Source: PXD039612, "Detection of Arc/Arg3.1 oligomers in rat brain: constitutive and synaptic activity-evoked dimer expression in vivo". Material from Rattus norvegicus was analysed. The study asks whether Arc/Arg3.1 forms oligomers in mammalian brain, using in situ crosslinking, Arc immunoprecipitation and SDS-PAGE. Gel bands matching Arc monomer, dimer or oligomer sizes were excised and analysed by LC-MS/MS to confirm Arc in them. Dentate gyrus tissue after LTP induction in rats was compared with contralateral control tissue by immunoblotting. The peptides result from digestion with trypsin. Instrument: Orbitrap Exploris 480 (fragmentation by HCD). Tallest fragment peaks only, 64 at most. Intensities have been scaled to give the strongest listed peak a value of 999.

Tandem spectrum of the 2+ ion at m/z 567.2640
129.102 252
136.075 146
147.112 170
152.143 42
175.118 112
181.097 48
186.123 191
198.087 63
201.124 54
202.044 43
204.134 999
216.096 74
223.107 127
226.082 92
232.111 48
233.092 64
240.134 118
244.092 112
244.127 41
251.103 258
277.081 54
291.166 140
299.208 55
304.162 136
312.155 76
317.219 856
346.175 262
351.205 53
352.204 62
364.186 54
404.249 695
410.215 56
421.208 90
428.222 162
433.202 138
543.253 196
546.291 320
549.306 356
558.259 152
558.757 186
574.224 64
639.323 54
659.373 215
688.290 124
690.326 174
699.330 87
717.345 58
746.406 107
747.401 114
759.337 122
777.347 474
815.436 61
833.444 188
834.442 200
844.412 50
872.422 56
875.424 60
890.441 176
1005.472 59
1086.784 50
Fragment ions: 204.134 = y2; 777.347 = y7; 129.102 = y1-H2O; 543.253 = y5; 186.123 = y2-H2O; 558.757 = parent-NH3++; 890.441 = y8; 690.326 = y6; 147.112 = y1; 428.222 = y4; 558.259 = parent-H2O++; 291.166 = y3; 688.290 = b6-H2O; 759.337 = y7-H2O; 244.092 = b2; 226.082 = b2-H2O; 216.096 = a2; 1005.472 = y9; 410.215 = y4-H2O; 872.422 = y8-H2O
Proposed sequence: QDISFDHSGK 0.99
Modified residues: none
Chemical formula: C48H72N14O18
Share of listed intensity explained: 41%
Backbone bonds with an ion: 9 of 9
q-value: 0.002
Precursor neutral mass: 1132.513 Da
Peptide ends: one end was not made by the enzyme
Order not shown by the fragments: none